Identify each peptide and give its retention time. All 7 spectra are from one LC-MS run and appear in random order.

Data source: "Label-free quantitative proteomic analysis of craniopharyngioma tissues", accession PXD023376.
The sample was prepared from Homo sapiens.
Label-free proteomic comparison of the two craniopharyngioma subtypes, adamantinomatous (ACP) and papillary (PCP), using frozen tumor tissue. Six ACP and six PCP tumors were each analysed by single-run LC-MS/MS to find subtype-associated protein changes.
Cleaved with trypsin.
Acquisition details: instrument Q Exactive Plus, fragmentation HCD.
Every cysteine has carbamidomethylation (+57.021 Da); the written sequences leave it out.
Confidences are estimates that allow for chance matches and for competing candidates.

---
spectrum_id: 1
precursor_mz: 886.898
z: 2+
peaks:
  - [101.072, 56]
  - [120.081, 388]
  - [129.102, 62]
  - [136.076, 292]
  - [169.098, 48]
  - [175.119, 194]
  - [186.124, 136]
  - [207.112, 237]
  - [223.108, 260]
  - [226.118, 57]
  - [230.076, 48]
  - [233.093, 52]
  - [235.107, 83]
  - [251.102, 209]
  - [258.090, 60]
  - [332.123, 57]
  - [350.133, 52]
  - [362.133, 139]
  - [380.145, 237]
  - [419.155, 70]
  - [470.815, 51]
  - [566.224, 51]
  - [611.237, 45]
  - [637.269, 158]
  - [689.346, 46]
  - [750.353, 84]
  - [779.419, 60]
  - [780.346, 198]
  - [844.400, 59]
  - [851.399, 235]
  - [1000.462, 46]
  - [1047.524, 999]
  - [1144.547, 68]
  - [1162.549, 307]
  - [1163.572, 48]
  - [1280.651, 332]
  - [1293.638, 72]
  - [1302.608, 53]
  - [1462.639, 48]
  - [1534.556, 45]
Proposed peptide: SFDNFDPVTLSSCQR [99%]
Marked peaks: [(101.072, "imm. Q"), (120.081, "imm. F"), (175.119, "y(1)"), (207.112, "a(2)"), (230.076, "DN internal"), (235.107, "b(2)"), (332.123, "b(3)-H2O"), (350.133, "b(3)"), (611.237, "b(5)"), (637.269, "y(5)"), (750.353, "y(6)"), (851.399, "y(7)"), (1047.524, "y(9)"), (1144.547, "y(10)-H2O"), (1162.549, "y(10)")]
Elution time: 118.5 minutes

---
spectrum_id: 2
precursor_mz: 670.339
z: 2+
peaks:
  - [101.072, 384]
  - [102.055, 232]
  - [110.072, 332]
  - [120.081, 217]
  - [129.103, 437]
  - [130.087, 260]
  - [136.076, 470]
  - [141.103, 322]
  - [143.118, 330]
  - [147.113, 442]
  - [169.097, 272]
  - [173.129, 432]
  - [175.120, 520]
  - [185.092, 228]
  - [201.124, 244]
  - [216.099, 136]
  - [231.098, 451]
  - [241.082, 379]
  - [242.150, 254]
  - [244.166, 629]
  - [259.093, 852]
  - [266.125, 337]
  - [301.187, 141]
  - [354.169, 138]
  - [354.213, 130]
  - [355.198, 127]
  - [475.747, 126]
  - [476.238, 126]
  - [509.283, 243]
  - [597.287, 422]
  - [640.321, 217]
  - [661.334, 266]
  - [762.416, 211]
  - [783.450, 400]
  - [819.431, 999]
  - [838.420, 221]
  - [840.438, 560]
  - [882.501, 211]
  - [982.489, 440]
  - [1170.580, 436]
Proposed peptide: EELQSLMHQPK [99%]
Marked peaks: [(101.072, "imm. Q"), (102.055, "a(1)"), (110.072, "imm. H"), (129.103, "y(1)-H2O"), (130.087, "y(1)-NH3"), (147.113, "y(1)"), (173.129, "SL-CO internal"), (201.124, "SL internal"), (216.099, "QS internal"), (231.098, "a(2)"), (241.082, "b(2)-H2O"), (242.150, "LQ internal"), (244.166, "y(2)"), (259.093, "b(2)"), (266.125, "HQ internal"), (354.169, "b(3)-H2O"), (354.213, "y(3)-H2O"), (355.198, "y(3)-NH3"), (475.747, "y(8)-H2O^2"), (476.238, "y(8)-NH3^2"), (509.283, "y(4)"), (597.287, "b(10)^2"), (640.321, "y(5)"), (661.334, "precursor-H2O^2"), (840.438, "y(7)")]
Probably co-isolated: APSTYGGGLSVSSR/2 at m/z 669.84, with b(2) 169.097, y(1) 175.120, y(8) 762.416, y(9) 819.431, y(10) 982.489, y(12) 1170.580
Elution time: 40.9 minutes

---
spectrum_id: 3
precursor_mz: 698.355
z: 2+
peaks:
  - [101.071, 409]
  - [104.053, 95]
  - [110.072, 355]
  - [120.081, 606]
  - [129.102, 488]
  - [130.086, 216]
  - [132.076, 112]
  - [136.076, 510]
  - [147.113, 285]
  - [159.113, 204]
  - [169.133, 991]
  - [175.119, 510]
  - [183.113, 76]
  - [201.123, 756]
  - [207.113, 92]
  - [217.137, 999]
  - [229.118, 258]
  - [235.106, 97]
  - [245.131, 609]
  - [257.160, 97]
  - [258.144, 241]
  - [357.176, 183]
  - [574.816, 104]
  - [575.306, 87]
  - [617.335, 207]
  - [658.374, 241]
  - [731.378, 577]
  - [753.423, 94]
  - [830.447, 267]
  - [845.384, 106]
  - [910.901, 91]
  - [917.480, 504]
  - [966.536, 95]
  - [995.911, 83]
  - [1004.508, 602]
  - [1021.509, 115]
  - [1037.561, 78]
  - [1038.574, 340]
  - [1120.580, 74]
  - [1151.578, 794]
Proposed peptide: LMFSSVNSNLQR [99%]
Marked peaks: [(101.071, "imm. Q"), (104.053, "imm. M"), (120.081, "imm. F"), (175.119, "y(1)"), (207.113, "FS-CO internal"), (217.137, "a(2)"), (235.106, "FS internal"), (245.131, "b(2)"), (617.335, "y(5)"), (731.378, "y(6)"), (830.447, "y(7)"), (917.480, "y(8)"), (1004.508, "y(9)"), (1151.578, "y(10)")]
Elution time: 71.3 minutes

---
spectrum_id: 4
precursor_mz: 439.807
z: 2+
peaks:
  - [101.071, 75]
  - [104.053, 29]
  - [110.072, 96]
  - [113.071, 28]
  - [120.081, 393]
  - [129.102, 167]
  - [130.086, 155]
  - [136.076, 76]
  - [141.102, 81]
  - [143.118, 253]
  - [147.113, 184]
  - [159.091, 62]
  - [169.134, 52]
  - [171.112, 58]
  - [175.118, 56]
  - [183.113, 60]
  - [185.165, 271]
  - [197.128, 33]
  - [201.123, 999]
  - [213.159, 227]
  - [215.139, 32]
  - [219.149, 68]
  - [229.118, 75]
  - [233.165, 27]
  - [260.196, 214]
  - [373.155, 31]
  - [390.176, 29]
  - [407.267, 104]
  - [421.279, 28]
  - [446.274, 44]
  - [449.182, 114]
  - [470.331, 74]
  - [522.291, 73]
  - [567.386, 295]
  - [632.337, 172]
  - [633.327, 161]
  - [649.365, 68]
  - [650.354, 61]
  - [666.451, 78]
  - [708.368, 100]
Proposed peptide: VLVPPIIK [99%]
Marked peaks: [(129.102, "y(1)-H2O"), (130.086, "y(1)-NH3"), (147.113, "y(1)"), (185.165, "a(2)"), (213.159, "b(2)"), (260.196, "y(2)"), (407.267, "LVPP internal"), (421.279, "PPII internal"), (470.331, "y(4)"), (567.386, "y(5)"), (666.451, "y(6)")]
Elution time: 94.0 minutes

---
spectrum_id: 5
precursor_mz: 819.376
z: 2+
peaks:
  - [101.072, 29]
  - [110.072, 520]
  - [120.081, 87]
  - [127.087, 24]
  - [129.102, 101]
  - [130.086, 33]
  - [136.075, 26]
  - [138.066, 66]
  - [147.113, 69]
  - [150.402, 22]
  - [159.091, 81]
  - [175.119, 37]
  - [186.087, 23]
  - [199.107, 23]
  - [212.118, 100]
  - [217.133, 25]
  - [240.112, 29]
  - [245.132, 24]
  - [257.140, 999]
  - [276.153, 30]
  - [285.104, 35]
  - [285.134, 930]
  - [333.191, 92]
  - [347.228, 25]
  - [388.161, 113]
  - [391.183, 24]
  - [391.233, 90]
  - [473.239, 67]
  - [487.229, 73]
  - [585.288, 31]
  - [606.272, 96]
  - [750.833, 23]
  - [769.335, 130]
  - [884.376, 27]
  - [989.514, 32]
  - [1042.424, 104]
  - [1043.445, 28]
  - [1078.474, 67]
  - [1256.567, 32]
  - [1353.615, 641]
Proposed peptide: HFPTISADYSQDEK [99%]
Marked peaks: [(101.072, "imm. Q"), (110.072, "imm. H"), (120.081, "imm. F"), (129.102, "y(1)-H2O"), (130.086, "y(1)-NH3"), (136.075, "imm. Y"), (147.113, "y(1)"), (199.107, "PT internal"), (257.140, "a(2)"), (276.153, "y(2)"), (285.134, "b(2)"), (391.183, "y(3)"), (585.288, "PTISAD internal"), (606.272, "y(5)"), (750.833, "y(13)^2"), (769.335, "y(6)"), (884.376, "y(7)"), (1042.424, "y(9)"), (1256.567, "y(11)"), (1353.615, "y(12)")]
Elution time: 48.2 minutes

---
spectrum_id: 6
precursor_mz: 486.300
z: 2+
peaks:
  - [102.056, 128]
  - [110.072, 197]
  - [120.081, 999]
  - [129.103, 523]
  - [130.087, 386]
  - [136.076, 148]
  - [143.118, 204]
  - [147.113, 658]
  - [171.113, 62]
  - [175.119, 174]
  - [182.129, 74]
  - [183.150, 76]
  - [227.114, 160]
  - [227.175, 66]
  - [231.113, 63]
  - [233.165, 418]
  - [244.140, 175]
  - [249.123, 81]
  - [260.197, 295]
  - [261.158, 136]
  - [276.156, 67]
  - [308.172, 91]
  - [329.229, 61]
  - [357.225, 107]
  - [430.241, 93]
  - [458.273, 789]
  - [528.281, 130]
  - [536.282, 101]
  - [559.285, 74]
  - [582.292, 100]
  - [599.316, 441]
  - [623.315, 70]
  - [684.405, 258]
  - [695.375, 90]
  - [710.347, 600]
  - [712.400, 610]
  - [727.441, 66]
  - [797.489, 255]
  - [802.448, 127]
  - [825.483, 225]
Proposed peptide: RELEALLK [98%]
Marked peaks: [(102.056, "imm. E"), (129.103, "y(1)-H2O"), (130.087, "y(1)-NH3"), (147.113, "y(1)"), (260.197, "y(2)"), (528.281, "b(4)"), (582.292, "b(5)-NH3"), (599.316, "b(5)"), (684.405, "a(6)"), (695.375, "b(6)-NH3"), (712.400, "b(6)"), (797.489, "a(7)"), (825.483, "b(7)")]
Elution time: 39.4 minutes

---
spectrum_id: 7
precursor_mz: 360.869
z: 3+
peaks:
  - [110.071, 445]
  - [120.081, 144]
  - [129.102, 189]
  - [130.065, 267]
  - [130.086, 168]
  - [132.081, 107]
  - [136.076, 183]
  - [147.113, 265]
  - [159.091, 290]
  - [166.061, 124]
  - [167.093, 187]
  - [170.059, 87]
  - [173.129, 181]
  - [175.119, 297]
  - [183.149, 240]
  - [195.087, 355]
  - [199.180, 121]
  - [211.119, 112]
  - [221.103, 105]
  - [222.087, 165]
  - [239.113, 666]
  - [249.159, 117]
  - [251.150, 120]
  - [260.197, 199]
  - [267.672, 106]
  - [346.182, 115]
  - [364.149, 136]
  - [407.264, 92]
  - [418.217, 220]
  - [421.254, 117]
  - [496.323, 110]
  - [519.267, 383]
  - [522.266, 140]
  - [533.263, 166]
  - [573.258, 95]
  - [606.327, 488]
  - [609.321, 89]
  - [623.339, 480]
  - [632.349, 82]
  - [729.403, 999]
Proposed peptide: LTHPITGWR [99%]
Marked peaks: [(110.071, "imm. H"), (159.091, "imm. W"), (175.119, "y(1)"), (418.217, "y(3)"), (519.267, "y(4)"), (632.349, "y(5)"), (729.403, "y(6)")]
Elution time: 34.3 minutes